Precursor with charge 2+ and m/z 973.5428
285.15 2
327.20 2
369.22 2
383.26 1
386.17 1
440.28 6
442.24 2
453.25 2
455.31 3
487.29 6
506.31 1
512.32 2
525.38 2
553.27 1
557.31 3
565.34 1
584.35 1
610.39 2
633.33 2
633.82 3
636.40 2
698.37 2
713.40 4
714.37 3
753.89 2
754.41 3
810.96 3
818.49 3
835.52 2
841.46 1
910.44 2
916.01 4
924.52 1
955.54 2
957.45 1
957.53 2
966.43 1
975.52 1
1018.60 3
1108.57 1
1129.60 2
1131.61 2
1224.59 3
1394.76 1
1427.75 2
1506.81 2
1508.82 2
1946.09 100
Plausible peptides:
1. VQVLLGAHSLSQPEPSKR (strong)
Modified residues: none
Chemical formula: C85H144N26O26
Theoretical neutral mass: 1945.0745 Da
Mass error: -1.8 ppm
Intensity explained: 64%
Cleavages seen: 8 of 17
From protein: Complement factor D (CFD, P00746)
Protein positions: 76-93
Stretches of unproven order: V1-L4, L5-G6, S9-L10, P13-E14, P15-R18
Interpreted peaks:
440.28	b4
487.29	y4
610.39	b6
633.33	y11^2
713.40	y6
753.89	y14^2
818.49	b8
841.46	y7
1018.60	b10
1506.81	y14
1946.09	parent

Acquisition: The sample derives from Homo sapiens. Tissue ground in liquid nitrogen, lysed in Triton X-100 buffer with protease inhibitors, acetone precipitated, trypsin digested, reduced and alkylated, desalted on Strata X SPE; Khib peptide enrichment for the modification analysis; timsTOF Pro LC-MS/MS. enzyme=trypsin. Instrument | timsTOF Pro. Fragments with a clear isotope pattern were recalculated as singly charged ions.